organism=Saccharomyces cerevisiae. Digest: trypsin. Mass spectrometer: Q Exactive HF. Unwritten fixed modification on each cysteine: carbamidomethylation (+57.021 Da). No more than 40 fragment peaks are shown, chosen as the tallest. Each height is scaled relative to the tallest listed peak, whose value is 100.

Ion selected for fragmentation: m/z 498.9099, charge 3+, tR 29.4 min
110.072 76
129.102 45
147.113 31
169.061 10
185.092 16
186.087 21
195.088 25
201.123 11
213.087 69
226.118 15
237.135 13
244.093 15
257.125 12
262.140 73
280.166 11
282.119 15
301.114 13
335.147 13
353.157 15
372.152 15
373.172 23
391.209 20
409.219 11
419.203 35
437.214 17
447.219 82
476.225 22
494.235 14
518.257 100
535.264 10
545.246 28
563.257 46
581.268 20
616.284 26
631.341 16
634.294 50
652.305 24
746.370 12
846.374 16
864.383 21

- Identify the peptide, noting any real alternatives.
  1) EAVHGSAPDIAGQDK	confident

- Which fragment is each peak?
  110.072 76 imm. H
129.102 45 y1-18
147.113 31 y1
169.061 10 unassigned
185.092 16 int(PD-28)
186.087 21 int(GQ)
195.088 25 int(HG)
201.123 11 unassigned
213.087 69 int(PD)
226.118 15 unassigned
237.135 13 int(VH)
244.093 15 int(QD)
257.125 12 int(AGQ)
262.140 73 y2
280.166 11 unassigned
282.119 15 int(HGS)
301.114 13 int(GQD)
335.147 13 unassigned
353.157 15 int(HGSA)
372.152 15 int(AGQD)
373.172 23 y3-17
391.209 20 unassigned
409.219 11 a4
419.203 35 b4-18
437.214 17 b4
447.219 82 y4
476.225 22 b5-18
494.235 14 b5
518.257 100 y5
535.264 10 unassigned
545.246 28 unassigned
563.257 46 b6-18
581.268 20 b6
616.284 26 unassigned
631.341 16 y6
634.294 50 b7-18
652.305 24 b7
746.370 12 y7
846.374 16 b9-18
864.383 21 b9

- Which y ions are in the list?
  y1, y2, y4, y5, y6 and y7.

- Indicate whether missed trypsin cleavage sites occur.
  None.